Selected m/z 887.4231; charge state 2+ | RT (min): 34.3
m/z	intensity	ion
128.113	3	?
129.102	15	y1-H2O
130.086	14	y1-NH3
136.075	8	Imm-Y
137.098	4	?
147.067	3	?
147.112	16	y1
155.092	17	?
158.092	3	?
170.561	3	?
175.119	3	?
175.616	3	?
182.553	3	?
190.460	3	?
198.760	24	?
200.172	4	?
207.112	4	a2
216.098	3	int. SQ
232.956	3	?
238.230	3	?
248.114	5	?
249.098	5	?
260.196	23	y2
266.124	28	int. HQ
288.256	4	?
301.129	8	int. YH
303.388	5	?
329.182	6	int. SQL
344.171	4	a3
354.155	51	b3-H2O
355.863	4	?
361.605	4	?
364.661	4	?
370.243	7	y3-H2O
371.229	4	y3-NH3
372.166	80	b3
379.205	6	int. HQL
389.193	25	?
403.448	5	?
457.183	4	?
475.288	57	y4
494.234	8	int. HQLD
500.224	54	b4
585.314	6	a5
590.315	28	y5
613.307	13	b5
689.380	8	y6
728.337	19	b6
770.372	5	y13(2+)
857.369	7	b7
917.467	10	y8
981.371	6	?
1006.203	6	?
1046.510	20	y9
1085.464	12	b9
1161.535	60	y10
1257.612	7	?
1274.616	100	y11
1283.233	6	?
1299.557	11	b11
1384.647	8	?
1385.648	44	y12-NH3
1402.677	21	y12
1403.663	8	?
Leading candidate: AYHQLDENNVDSQLK
Assignment confidence: very high, 99%
Calculated mass: 1772.8329 Da
Matched intensity: 81%
Bonds covered: 11 of 14

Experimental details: Organism(s): Schistosoma mansoni. Experimental condition: material: esophageal fragment of adult worm; time: adult, 45 days after mouse infection. Protease: trypsin. Measured on Q Exactive HF.